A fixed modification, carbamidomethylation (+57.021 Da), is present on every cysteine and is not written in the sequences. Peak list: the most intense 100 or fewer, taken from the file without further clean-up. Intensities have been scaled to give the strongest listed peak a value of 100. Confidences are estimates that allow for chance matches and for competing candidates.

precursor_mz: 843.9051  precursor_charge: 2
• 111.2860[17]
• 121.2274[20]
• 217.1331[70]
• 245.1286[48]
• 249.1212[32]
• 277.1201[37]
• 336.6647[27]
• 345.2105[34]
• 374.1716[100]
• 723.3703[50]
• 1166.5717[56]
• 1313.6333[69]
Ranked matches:
* PFEFDQTVSFDNLK - 90%
Mods: none; Formula: C78H111N17O25; Calculated mass: 1685.7937 Da; Explained intensity: 77%; Cleavages seen: 4 of 13; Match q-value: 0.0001; Observed mass: 1685.796 Da; Order not fixed by the main ion series: P1-F2, D5-V8, S9-K14
Annotated peaks:
| m/z | ion |
|---|---|
| 723.3703 | y6 |
| 1166.5717 | y10 |
| 1313.6333 | y11 +F |
| 245.1286 | b2 +PF |
| 374.1716 | b3 +E |
| 217.1331 | a2 |
| 277.1201 | FE internal |

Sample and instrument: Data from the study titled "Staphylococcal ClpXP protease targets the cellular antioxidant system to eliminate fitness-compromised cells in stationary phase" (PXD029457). The sample comes from Staphylococcus aureus. The digesting enzyme was trypsin. MS/MS acquired on Orbitrap Fusion Lumos.